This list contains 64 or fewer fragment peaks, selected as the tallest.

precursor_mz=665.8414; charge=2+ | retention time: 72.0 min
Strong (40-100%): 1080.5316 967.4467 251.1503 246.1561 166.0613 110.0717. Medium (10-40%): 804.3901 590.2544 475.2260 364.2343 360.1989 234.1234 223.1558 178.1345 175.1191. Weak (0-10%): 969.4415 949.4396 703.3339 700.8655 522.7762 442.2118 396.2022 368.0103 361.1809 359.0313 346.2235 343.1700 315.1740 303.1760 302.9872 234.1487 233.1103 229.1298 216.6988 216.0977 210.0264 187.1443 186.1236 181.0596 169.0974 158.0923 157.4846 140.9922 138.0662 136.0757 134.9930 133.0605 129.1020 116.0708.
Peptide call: IHLYTLN(+0.98)DNAR (0.90); IHLYTLNDN(+0.98)AR (0.05)
Elemental formula: C58H91N17O19 | Calculated mass: 1329.6677 Da | Precursor mass error: +0.4 ppm | Bonds covered: 9 of 10 | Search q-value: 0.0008 | Measured neutral mass: 1329.668 Da | Order taken from the database: I1-H2
Fragment assignments, assuming the first: 175.1191 [y1]; 246.1561 [y2]; 360.1989 [y3]; 475.2260 [y4]; 590.2544 [y5]; 703.3339 [y6]; 804.3901 [y7]; 967.4467 [y8]; 1080.5316 [y9]; 251.1503 [b2]; 364.2343 [b3]; 158.0923 [y1-NH3]; 229.1298 [y2-NH3]; 343.1700 [y3-NH3]; 949.4396 [y8-H2O]; 346.2235 [b3-H2O]; 223.1558 [a2]; 110.0717 [imm H]; 136.0757 [imm Y]

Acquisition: Protease: trypsin. Acquired on Q Exactive HF.